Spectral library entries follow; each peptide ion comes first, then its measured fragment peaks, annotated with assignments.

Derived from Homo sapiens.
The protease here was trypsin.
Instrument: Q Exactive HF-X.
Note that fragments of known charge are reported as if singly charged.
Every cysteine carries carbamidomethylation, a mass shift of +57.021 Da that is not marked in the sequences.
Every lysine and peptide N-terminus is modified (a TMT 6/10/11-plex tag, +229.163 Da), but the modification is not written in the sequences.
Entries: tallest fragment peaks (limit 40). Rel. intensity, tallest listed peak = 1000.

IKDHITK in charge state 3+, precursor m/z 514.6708
110.071[92] [imm. H];
120.081[46];
136.076[113];
155.126[57];
156.124[52];
158.093[51];
173.150[70];
175.119[137];
176.160[59];
186.153[66];
188.160[62];
230.171[1000] [tag ion];
358.229[88];
361.212[51];
376.277[191] [y1];
469.299[42];
471.314[49];
473.330[120];
476.804[77] [b4(2+)];
477.325[165] [y2];
590.409[59] [y3];
658.413[43];
727.468[92] [y4];
743.556[81];
815.541[439] [b3];
871.479[120];
872.409[44];
873.487[95];
874.416[53];
924.606[46];
1028.532[125];
1028.606[338];
1227.748[43];
1286.771[66];
1383.874[95];
1385.880[211];
1443.898[70];
1461.908[98];
1542.003[136] [precursor];
1900.241[56]
Confidence: firm, 98%